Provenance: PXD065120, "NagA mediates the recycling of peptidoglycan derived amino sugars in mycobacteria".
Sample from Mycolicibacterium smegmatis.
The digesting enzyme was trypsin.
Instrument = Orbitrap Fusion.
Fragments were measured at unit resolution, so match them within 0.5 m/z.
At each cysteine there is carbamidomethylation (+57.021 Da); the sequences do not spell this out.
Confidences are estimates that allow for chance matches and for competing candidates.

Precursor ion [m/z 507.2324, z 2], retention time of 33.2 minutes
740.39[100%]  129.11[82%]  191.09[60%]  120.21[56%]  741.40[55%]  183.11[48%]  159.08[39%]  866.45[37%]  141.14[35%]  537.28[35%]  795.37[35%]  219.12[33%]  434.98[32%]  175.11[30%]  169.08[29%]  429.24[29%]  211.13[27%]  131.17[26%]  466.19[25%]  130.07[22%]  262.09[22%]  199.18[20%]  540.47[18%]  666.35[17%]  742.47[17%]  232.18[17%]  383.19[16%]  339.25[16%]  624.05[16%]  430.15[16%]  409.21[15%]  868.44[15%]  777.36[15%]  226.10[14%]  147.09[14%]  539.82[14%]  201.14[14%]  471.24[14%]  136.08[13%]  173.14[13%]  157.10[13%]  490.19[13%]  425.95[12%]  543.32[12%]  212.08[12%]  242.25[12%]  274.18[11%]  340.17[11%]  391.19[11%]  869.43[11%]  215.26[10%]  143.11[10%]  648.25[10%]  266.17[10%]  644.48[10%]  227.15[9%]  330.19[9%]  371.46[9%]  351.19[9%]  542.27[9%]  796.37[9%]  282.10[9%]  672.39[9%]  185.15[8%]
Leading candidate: FAEEAGFDK (confidence 99%)
PTMs: none
Chemical formula: C46H64N10O16
Theoretical neutral mass: 1012.4502 Da
Mass error: +0.1 ppm
Share of listed intensity explained: 31%
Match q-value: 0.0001
Protein's organism: Mycolicibacterium smegmatis
Order not shown by the fragments: none
Labelled peaks:
- y1, 147.09
- y2, 262.09
- y3, 409.21
- y4, 466.19
- y5, 537.28
- y6, 666.35
- y7, 795.37
- y8, 866.45
- b2, 219.12
- y1-H2O, 129.11
- y3-H2O, 391.19
- y7-H2O, 777.36
- b2-H2O, 201.14
- b3-H2O, 330.19
- a2, 191.09
- y7 iso1, 796.37